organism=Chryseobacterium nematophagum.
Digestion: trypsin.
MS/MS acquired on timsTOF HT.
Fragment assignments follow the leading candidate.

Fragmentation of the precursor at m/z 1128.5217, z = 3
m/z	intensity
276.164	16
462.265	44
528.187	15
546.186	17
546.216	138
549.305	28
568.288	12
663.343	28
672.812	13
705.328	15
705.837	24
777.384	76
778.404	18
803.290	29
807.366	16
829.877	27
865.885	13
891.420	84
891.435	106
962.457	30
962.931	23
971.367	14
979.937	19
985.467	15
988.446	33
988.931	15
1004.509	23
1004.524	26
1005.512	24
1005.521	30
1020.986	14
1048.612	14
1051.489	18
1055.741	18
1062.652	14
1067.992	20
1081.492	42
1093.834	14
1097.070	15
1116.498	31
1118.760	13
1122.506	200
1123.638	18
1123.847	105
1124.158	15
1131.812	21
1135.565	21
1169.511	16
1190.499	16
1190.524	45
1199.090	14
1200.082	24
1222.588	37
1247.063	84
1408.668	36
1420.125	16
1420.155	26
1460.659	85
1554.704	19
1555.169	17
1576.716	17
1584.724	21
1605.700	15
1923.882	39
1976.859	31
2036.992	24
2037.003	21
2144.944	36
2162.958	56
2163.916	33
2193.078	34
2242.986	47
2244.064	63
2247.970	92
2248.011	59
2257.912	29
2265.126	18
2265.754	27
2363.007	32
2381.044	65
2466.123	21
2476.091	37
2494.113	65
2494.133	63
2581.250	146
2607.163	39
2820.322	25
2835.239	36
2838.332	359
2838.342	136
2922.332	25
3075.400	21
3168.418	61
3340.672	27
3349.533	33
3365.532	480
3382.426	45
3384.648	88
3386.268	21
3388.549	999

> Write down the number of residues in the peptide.
Peptide length = 30 residues.

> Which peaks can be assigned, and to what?
276.164: y2 +TR | 462.265: y4 +SV | 549.305: y5 +S | 663.343: y6 +N | 777.384: y7 +N | 891.435: y8 +N | 1004.509: y9 +L | 1135.565: y10 +M | 568.288: y10^2 | 1222.588: y11 +S | 1408.668: y12 +W | 1923.882: y17 | 962.457: y17^2 | 2036.992: y18 +L | 2193.078: y19 +R | 1199.090: y21^2 +GF | 2581.250: y23 +PS | 2838.332: y25 +PC(+57.02) | 3168.418: y28 +TND | 1584.724: y28^2 | 546.216: b5 | 803.290: b7 +PC(+57.02) | 1460.659: b13 | 829.877: b15^2 +PT | 988.446: b18^2 +STE | 1081.492: b19^2 +W | 1190.524: b21^2 +SM | 1247.063: b22^2 +L | 2607.163: b23 +N | 2835.239: b25 +NN | 2922.332: b26 +S | 1554.704: b28^2 +SV | 2820.322: y25-18 | 979.937: b18-17^2 | 2144.944: b19-17 | 1116.498: b20-17^2 | 2363.007: b21-17 | 2476.091: b22-17 | 1122.506: prec-18^3 | 1005.512: y9 13C

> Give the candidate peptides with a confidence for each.
NTTNDPC(+57.02)PSGFRLPTSTEWSMLNNNSSVTR [99%]

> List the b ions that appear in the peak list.
b5, b7, b13, b15, b18, b19, b21, b22, b23, b25, b26 and b28.